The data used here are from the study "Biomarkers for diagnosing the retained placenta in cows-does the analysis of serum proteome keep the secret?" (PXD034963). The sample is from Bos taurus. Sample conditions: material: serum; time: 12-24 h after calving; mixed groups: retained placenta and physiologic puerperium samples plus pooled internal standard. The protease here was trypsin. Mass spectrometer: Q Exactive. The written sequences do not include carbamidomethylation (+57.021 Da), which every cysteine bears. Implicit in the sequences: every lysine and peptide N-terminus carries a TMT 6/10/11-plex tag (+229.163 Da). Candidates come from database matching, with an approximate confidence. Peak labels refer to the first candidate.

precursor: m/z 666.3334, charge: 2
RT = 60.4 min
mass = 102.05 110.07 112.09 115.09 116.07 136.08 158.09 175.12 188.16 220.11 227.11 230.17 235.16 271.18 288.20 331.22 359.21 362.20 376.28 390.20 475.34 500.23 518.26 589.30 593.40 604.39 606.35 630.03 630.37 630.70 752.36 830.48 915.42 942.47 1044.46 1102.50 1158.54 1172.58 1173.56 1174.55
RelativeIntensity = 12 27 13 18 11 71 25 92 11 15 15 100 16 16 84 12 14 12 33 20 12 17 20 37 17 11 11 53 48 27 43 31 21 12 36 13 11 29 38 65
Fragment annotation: 230.17 [tag ion]; 175.12 [y1]; 288.20 [y2]; 136.08 [imm. Y]; 752.36 [b4]; 589.30 [b3]; 1044.46 [b6]; 158.09 [y1-NH3]; 915.42 [b5]; 518.26 [b2]; 390.20 [b1]; 271.18 [y2-NH3]; 112.09 [imm. R-NH3]; 362.20 [a1]; 942.47 [y7]; 102.05 [imm. E]
Peptide call: CQAYYELR
Reliability: 99%
Mods: only the fixed ones | Formula: C56[13C]4H91N14[15N]O17S | Mass error: -1.5 ppm | Precursor neutral mass: 1330.652 Da